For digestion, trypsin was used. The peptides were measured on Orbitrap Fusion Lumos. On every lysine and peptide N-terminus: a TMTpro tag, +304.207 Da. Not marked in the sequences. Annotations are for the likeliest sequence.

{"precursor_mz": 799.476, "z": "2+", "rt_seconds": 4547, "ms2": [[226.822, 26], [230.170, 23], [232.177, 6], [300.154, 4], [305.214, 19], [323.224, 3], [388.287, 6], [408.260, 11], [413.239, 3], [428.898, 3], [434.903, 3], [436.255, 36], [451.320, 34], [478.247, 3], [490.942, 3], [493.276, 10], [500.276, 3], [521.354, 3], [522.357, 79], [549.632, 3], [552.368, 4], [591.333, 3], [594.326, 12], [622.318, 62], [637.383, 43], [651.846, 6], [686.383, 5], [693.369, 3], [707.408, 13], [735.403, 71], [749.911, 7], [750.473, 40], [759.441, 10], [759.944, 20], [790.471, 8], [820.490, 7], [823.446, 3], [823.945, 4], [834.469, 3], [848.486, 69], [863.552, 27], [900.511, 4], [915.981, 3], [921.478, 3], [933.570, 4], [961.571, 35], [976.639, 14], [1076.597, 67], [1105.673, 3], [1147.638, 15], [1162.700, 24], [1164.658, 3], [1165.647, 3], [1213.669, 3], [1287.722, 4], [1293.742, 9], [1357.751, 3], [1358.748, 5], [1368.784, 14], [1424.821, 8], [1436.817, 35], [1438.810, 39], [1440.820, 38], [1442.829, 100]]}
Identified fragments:
int(GEI) 300.154
cleaved tag 305.214
a1 408.260
int(GEII) 413.239
b1 436.255
y1 451.320
b2 493.276
y2 522.357
a3 594.326
b3 622.318
y3 637.383
a4 707.408
b4 735.403
y4 750.473
p-H2O 2+ 790.471
a5 820.490
b5 848.486
y5 863.552
a6 933.570
b6 961.571
y6 976.639
b7 1076.597
y7 1105.673
b8 1147.638
y8 1162.700
Shortlist:
* MGEIIIDAK - secure, 99%
PTMs: only the fixed ones
Theoretical neutral mass: 1596.9406 Da
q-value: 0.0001
Precursor neutral mass: 1596.937 Da